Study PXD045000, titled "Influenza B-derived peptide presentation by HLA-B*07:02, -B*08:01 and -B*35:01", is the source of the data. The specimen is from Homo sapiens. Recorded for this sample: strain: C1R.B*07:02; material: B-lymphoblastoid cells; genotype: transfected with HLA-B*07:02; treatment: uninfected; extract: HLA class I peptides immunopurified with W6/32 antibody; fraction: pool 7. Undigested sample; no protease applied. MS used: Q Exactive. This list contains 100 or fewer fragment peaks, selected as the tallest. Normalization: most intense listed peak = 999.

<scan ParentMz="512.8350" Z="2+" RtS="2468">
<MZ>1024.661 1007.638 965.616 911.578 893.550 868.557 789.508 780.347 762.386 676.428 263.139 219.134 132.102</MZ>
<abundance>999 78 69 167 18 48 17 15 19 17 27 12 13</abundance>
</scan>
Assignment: RPLRGLLSL (prob. 90%)
Modifications: none
Molecular formula: C46H85N15O11
Monoisotopic mass: 1023.6553 Da
Intensity explained: 75%
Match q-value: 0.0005
Protein's organism: Homo sapiens
Precursor neutral mass: 1023.655 Da
Annotated peaks: 132.10 [y1] | 219.13 [y2] | 676.43 [b6-NH3] | 789.51 [b7-NH3] | 868.56 [y8] | 893.55 [b8] | 1024.66 [p]